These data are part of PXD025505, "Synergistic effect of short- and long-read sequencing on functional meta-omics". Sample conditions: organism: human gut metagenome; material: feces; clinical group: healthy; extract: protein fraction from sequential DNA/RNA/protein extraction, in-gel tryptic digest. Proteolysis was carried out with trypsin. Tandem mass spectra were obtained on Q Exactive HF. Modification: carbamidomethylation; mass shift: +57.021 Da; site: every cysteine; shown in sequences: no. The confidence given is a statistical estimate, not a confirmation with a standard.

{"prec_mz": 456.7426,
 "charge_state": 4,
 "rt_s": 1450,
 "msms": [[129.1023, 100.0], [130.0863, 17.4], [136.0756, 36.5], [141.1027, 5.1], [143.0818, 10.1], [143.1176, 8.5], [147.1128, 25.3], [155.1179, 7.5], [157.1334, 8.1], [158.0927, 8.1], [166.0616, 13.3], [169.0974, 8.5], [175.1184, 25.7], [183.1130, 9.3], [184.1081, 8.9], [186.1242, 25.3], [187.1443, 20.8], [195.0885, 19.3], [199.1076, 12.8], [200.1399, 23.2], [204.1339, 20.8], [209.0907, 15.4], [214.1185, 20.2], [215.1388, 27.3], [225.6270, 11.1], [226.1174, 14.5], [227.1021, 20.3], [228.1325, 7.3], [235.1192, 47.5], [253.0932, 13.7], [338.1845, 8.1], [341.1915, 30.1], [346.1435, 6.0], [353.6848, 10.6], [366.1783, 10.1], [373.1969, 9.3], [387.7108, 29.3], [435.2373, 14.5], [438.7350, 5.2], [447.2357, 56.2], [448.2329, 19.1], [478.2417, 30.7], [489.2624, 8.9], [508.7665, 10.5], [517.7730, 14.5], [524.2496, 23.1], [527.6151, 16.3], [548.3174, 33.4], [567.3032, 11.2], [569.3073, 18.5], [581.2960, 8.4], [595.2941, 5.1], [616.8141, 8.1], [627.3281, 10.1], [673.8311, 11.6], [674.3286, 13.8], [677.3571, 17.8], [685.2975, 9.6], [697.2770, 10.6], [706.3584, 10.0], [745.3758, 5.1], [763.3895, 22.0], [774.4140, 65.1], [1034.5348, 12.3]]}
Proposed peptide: unidentified
Measured neutral mass: 1822.941 Da